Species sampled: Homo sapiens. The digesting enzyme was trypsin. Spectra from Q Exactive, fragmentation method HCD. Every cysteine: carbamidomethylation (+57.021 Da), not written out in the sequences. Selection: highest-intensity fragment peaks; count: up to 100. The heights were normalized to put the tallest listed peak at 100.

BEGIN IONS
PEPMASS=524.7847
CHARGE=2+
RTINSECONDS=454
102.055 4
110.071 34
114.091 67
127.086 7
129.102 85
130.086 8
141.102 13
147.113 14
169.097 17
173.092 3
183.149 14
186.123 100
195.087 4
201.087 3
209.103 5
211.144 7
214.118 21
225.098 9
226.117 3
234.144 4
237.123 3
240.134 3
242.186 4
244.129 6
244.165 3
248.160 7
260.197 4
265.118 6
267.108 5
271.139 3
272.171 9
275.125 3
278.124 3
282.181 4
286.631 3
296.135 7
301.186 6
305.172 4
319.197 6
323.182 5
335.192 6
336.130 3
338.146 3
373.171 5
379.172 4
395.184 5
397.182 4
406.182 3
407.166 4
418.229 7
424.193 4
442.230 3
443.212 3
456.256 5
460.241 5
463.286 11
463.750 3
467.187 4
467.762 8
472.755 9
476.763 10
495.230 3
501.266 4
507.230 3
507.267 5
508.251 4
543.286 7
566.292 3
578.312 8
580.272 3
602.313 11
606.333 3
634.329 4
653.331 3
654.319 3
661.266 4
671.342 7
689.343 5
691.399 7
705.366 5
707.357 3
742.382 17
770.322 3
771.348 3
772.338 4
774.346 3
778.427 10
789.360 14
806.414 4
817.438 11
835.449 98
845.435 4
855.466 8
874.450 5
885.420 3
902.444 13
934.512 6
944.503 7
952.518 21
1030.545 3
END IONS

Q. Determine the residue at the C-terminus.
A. Lysine (K).

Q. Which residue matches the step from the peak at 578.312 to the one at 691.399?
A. The separation is 113.087, consistent with leucine or isoleucine (L/I) at residue mass 113.084.

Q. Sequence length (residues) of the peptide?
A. The peptide has 10 residues.

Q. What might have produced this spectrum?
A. NVGSLDKTSK 99%

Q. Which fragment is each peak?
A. y1-H2O at 129.10, y1-NH3 at 130.09, y1 at 147.11, a2 at 186.12, b2 at 214.12, int(VGS-H2O) at 226.12, y2 at 234.14, int(VGS) at 244.13, b3 at 271.14, y3 at 335.19, int(GSLD) at 373.17, y8^2 at 418.23, y4 at 463.29, y9^2 at 467.76, y5 at 578.31, y6 at 691.40, y7 at 778.43, y8-H2O at 817.44, y8 at 835.45, y9 at 934.51

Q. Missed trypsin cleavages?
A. 1, on the C-terminal side of K7.